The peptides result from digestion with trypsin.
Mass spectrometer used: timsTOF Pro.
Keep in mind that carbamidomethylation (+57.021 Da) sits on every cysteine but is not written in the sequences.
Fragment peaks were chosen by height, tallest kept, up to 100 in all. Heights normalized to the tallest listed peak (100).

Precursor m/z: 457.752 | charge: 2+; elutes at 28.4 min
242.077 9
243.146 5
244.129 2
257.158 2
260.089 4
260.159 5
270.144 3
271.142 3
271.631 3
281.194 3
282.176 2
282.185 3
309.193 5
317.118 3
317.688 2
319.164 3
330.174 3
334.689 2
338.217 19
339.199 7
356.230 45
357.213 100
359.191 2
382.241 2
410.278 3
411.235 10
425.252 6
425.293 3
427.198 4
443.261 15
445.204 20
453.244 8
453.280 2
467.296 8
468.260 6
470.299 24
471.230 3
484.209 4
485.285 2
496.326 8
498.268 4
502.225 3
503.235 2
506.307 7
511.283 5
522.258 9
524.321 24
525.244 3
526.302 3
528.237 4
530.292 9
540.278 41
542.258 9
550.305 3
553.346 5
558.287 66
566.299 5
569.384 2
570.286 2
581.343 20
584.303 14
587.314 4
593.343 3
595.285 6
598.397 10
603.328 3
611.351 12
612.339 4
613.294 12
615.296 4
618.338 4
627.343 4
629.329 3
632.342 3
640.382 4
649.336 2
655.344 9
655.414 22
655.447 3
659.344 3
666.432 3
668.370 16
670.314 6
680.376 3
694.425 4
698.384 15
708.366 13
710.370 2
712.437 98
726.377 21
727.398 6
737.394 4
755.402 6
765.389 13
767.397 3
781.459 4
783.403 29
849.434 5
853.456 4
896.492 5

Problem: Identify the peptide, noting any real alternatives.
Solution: DSGGKLPAGL
Probability correct: 99%
Competing matches: none in contention

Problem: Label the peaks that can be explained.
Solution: 242.077 [b3-H2O] | 243.146 [internal GGK] | 260.089 [b3] | 260.159 [y3] | 319.164 [b7-H2O^2] | 356.230 [internal GGKL] | 357.213 [y4] | 410.278 [internal KLPA] | 427.198 [b5-H2O] | 445.204 [b5] | 470.299 [y5] | 530.292 [a6] | 540.278 [b6-H2O] | 558.287 [b6] | 598.397 [y6] | 627.343 [a7] | 655.344 [b7] | 655.414 [y7] | 698.384 [a8] | 708.366 [b8-H2O] | 712.437 [y8] | 726.377 [b8] | 755.402 [a9] | 765.389 [b9-H2O] | 781.459 [y9-H2O] | 783.403 [b9]